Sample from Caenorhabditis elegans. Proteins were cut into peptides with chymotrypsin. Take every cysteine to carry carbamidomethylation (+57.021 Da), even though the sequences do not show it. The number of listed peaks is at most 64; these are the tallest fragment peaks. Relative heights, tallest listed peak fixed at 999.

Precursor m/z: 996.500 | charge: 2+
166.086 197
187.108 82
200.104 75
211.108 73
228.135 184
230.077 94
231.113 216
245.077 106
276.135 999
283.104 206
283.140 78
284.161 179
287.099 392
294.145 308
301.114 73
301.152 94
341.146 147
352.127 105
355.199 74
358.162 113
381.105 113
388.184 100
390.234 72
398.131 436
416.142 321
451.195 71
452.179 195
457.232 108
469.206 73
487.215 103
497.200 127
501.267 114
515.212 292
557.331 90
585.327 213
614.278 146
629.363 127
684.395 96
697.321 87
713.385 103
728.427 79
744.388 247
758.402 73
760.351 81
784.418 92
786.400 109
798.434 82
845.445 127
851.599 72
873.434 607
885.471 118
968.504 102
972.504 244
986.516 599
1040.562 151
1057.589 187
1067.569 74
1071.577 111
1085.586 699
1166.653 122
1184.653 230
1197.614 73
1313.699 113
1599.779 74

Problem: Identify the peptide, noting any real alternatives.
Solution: ISTAQKDEIVVEGNDVQF - confident

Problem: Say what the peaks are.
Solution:
  166.086 y1
  276.135 y2-H2O
  283.104 internal EGN-H2O
  283.140 internal TAQ-H2O
  284.161 b3-H2O
  287.099 internal GND
  294.145 y2
  301.114 internal EGN
  301.152 internal TAQ
  355.199 b4-H2O
  358.162 internal DEI
  388.184 internal STAQ
  416.142 internal EGND
  457.232 internal DEIV
  501.267 b5
  629.363 b6
  744.388 b7
  873.434 b8
  968.504 b9-H2O
  986.516 b9
  1057.589 a10
  1067.569 b10-H2O
  1085.586 b10
  1166.653 b11-H2O
  1184.653 b11
  1313.699 b12
  1599.779 b15